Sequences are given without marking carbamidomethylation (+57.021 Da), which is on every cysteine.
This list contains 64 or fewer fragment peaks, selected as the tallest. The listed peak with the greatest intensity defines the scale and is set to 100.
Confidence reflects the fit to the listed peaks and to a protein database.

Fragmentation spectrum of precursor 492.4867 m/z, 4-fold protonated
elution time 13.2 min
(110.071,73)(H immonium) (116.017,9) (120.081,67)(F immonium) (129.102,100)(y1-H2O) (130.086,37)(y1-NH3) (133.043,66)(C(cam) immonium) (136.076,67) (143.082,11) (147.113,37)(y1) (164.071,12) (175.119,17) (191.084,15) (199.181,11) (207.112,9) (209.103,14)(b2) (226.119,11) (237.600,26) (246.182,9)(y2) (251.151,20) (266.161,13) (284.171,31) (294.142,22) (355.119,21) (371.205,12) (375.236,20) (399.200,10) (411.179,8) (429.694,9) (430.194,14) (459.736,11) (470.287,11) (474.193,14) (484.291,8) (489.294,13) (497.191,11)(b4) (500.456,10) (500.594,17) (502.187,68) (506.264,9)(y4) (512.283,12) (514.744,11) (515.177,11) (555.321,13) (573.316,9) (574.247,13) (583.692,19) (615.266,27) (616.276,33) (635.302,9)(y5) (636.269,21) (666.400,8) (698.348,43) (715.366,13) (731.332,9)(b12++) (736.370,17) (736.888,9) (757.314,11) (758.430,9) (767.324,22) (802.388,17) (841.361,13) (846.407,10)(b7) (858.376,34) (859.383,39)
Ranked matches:
1. AHCQLVHHFTTEEMVK, fairly high
PTMs: only the fixed ones
Formula: C85H131N25O25S2
Theoretical neutral mass: 1965.9189 Da
Cleavages seen: 7 of 15
Protein match: Zinc finger protein 292 (ZNF292, O60281)
Position in protein: 1966-1981
Precursor neutral mass: 1965.918 Da
Order taken from the database: A1-H2, C3-Q4, L5-H7, H8-T11, E13-M14

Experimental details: The sample derives from Homo sapiens. Experimental condition: material: cell lysate affinity pull-down. The digesting enzyme was trypsin. Recorded with HCD fragmentation (instrument: Q Exactive Plus).